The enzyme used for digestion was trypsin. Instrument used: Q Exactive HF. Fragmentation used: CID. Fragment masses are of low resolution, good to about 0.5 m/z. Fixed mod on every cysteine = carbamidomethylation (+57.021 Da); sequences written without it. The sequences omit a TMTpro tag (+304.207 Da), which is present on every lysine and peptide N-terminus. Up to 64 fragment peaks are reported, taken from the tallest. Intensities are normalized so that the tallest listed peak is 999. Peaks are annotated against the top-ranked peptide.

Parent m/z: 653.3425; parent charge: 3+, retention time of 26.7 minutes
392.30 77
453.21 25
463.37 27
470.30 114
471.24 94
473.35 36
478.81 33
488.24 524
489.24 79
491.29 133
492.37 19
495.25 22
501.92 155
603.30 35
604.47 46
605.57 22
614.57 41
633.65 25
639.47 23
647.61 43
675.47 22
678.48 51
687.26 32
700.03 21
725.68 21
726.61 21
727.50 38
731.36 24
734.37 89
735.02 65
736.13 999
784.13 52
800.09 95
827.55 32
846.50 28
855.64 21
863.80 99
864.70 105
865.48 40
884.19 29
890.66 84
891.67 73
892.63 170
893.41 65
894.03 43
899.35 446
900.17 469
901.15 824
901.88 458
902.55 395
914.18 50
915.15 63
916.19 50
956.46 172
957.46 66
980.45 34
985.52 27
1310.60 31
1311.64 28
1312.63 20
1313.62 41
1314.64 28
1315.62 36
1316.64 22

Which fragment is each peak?
mz,ion
392.30,b1
463.37,a2
470.30,y4-H2O or y8-NH3 2+
473.35,b2-H2O
478.81,y8 2+
488.24,y4
489.24,y4 iso1
491.29,b2
492.37,b2 iso1
501.92,b7 2+
603.30,y5
675.47,b4
678.48,b10 2+
731.36,y6
734.37,y13 2+
736.13,b11 2+
784.13,y14 2+
800.09,b12 2+
846.50,b6
863.80,b13 2+
892.63,b14 2+
956.46,y8
957.46,y8 iso1

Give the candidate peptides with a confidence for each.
{"SVPSGNRPQQDQQGR": "very strong, 99%"}